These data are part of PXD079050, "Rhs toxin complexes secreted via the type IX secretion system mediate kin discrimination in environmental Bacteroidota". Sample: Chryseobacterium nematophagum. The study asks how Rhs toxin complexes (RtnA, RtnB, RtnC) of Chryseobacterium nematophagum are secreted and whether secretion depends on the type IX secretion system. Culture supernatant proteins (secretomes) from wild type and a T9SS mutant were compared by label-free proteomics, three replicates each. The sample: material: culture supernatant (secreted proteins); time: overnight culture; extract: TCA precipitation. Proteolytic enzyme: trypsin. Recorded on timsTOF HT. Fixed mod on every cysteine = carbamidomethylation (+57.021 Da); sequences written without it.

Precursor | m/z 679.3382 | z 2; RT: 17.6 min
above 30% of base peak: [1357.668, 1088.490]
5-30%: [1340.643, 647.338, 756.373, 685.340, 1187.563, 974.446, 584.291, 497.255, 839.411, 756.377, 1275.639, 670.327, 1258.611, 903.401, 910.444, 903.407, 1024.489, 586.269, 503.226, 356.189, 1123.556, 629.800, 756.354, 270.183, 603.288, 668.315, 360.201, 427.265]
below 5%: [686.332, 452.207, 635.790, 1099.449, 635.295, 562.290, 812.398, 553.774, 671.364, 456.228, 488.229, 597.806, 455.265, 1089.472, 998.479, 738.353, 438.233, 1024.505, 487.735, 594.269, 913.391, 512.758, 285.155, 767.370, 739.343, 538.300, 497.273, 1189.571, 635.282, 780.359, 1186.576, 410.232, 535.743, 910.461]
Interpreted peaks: {"360.201": "y(3) +ANR", "497.255": "y(4) +H", "584.291": "y(5) +S", "685.340": "y(6) +T", "756.373": "y(7) +A", "903.407": "y(8) +M(ox)", "452.207": "y(8)^2+", "974.446": "y(9) +A", "487.735": "y(9)^2+", "1088.490": "y(10) +N", "1187.563": "y(11) +V", "1258.611": "y(12) +A", "629.800": "y(12)^2+", "270.183": "b(3) +VAV", "455.265": "b(5) +NA", "998.479": "b(10)", "668.315": "y(6)-NH3", "738.353": "y(7)-H2O", "739.343": "y(7)-NH3", "839.411": "y(8)-CH4SO", "1024.489": "y(10)-CH4SO", "535.743": "y(10)-H2O^2+", "1123.556": "y(11)-CH4SO", "597.806": "y(12)-CH4SO^2+", "438.233": "b(5)-NH3", "538.300": "b(6)-CH4SO", "427.265": "a(5)", "647.338": "p-CH4SO^2+", "670.327": "p-H2O^2+", "1357.668": "p", "285.155": "AVN internal"}
First choice: VAVNAM(ox)ATSHANR (0.99)
Mods: oxidation on M6; Elemental formula: C54H92N20O19S; Calculated mass: 1356.6568 Da; Intensity explained: 68%; From protein: Aminopeptidase P family protein (D1632_08100, A0A3M7LA11); Position in protein: 110-122; Precursor neutral mass: 1356.662 Da; Residues the ladder does not order: A11-R13